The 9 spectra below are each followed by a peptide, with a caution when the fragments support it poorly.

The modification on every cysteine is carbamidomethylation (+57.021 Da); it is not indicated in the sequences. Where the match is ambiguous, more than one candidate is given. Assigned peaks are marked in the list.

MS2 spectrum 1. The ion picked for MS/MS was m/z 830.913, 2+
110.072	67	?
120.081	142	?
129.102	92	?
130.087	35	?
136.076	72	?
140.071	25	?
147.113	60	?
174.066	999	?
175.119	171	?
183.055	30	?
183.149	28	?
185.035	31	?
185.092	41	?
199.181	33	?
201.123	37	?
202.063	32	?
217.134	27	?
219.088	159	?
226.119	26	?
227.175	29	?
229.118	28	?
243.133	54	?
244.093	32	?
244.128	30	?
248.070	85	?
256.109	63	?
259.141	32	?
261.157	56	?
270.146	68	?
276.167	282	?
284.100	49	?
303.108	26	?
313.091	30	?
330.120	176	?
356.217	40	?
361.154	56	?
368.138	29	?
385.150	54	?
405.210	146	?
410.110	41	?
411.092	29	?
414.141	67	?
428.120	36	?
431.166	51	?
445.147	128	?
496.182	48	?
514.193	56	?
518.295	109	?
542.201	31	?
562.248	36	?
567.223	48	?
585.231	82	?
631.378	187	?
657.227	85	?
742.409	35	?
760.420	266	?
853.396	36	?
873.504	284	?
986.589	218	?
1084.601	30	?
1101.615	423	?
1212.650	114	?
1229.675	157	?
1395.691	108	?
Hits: no confident match

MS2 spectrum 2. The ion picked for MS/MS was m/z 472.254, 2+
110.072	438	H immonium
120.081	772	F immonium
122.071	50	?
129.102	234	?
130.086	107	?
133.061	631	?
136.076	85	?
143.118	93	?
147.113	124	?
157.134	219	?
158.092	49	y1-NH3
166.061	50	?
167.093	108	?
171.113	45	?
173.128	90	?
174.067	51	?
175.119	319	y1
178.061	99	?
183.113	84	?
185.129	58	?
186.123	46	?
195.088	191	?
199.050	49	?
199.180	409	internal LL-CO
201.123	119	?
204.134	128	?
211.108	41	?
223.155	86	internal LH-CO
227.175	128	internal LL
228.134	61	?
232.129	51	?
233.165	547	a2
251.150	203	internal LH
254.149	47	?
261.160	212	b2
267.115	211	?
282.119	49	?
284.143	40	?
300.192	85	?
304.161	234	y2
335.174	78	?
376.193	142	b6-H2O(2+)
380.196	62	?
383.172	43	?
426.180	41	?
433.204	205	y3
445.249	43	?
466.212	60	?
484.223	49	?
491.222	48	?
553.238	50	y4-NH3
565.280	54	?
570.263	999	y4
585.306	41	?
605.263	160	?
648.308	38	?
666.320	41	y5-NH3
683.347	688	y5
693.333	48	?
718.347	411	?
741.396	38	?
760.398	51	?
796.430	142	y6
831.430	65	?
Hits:
#1 FLLHEER [95%]
Modified residues: none | Formula: C43H66N12O12 | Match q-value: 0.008

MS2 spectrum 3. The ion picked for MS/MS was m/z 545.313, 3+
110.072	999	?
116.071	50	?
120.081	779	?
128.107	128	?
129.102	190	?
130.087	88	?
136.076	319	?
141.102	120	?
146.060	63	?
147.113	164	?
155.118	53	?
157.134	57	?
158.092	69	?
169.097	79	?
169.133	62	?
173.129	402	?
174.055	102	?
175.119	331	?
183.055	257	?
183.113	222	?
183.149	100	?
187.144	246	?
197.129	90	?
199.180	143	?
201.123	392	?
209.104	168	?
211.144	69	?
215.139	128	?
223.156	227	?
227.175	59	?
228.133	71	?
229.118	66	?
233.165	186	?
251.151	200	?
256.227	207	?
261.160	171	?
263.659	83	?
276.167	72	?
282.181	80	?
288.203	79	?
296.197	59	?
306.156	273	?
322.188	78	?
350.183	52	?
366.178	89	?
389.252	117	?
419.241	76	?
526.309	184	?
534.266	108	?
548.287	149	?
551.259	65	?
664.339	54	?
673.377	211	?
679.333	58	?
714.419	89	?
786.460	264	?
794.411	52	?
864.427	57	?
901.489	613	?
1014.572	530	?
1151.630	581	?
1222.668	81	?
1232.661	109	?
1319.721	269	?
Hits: unknown

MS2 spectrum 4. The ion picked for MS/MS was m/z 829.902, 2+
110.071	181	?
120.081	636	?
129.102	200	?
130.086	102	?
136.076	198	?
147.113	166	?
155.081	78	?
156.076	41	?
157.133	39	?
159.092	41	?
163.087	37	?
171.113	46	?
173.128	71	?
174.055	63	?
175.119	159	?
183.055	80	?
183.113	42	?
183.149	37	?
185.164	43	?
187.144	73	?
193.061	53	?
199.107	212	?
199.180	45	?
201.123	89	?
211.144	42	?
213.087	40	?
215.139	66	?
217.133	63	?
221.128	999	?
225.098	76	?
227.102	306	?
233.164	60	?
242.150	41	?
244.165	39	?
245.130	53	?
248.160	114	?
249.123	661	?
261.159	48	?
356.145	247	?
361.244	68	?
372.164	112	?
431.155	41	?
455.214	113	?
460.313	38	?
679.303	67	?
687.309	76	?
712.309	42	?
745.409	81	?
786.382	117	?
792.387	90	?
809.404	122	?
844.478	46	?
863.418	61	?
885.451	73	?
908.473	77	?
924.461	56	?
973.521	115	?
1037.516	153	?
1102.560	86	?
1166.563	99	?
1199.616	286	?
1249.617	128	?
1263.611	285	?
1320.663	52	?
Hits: no peptide assigned

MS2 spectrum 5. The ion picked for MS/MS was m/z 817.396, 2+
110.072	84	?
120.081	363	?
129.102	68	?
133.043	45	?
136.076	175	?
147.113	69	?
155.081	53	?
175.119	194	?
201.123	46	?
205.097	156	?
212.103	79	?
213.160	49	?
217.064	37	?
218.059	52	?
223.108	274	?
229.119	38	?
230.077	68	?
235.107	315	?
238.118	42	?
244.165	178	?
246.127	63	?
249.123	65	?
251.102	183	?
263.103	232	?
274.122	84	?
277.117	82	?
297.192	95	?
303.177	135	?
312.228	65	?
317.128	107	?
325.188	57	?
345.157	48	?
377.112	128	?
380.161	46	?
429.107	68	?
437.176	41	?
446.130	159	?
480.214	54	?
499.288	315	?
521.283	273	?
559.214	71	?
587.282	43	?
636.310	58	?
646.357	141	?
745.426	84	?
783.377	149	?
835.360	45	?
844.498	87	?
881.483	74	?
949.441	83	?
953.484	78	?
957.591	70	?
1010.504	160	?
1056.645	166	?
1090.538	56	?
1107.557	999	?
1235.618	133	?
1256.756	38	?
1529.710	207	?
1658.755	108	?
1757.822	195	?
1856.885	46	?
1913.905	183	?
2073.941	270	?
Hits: no reliable match

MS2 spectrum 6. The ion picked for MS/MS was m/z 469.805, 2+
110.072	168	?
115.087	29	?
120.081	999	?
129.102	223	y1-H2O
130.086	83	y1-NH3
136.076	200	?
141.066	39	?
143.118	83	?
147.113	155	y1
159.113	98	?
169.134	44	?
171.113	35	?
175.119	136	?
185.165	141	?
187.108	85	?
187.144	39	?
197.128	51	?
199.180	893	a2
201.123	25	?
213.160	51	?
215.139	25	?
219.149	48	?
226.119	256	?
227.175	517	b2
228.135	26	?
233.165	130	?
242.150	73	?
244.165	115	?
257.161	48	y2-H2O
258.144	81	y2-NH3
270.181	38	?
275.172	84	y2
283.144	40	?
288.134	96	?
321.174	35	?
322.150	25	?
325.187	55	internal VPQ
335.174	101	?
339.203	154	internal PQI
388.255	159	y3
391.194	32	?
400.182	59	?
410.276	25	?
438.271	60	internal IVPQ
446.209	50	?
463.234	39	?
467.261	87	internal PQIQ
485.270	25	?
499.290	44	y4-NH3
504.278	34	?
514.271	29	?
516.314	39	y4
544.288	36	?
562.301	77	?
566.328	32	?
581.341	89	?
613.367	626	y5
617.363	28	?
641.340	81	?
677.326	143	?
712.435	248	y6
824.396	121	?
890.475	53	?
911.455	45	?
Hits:
#1 LIVPQIQK [95%]
Modified residues: none | Formula: C44H79N11O11 | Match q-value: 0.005

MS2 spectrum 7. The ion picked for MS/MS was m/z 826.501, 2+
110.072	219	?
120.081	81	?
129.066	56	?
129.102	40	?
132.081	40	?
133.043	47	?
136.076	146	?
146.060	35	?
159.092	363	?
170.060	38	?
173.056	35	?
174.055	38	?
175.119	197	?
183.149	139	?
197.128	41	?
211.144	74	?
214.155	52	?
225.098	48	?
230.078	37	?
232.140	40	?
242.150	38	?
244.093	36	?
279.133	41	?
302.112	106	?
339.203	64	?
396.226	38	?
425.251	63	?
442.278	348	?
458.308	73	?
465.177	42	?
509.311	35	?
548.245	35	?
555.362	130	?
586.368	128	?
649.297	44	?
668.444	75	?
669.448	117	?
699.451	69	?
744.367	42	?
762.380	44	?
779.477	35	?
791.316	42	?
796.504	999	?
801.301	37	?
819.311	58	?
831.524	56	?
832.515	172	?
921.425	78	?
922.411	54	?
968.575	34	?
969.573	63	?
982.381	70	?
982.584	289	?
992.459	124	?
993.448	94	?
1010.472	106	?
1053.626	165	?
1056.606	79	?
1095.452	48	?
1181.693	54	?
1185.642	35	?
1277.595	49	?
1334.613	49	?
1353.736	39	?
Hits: unidentified

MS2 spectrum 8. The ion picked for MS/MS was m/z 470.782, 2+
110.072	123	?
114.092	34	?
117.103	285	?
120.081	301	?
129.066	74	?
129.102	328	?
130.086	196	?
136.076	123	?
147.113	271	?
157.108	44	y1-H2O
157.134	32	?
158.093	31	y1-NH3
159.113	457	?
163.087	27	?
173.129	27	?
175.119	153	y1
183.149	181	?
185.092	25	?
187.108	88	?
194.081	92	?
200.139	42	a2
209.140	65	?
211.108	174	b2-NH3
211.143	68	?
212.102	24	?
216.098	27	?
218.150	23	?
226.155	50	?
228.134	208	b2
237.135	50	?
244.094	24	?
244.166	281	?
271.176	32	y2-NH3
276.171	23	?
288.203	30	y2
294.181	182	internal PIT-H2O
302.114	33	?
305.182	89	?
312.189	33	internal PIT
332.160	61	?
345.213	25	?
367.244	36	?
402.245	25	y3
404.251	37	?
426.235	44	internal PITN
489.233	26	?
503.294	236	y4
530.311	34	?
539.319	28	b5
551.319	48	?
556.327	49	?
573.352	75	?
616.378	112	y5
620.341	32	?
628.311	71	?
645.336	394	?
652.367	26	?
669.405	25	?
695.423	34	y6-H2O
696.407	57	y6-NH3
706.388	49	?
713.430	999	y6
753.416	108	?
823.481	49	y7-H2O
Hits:
#1 VQPITNLR [95%]
Modified residues: none | Formula: C41H73N13O12 | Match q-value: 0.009

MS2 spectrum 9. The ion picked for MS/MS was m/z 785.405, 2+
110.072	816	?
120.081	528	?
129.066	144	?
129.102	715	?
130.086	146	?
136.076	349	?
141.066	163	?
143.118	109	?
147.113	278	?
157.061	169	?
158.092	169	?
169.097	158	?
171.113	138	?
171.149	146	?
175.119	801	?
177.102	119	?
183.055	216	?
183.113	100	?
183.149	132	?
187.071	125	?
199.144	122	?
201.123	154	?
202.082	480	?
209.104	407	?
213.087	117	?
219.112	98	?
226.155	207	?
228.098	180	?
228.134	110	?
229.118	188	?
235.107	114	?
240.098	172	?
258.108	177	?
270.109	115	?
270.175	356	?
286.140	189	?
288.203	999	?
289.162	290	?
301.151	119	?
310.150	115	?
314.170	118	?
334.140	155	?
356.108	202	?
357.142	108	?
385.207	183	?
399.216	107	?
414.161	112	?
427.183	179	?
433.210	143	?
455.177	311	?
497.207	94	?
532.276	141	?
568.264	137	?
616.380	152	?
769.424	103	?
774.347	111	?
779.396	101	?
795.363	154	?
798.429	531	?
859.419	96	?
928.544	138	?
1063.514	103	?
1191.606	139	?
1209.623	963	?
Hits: unassigned

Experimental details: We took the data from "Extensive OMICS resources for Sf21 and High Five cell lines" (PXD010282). The study covers Spodoptera frugiperda and Trichoplusia ni. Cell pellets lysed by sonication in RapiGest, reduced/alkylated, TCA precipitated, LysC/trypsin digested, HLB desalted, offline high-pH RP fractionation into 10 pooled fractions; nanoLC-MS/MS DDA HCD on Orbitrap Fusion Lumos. Digestion of the proteins employed trypsin. Peaks come from MaxQuant's processed lists, in which most multiply charged fragments are given as 1+.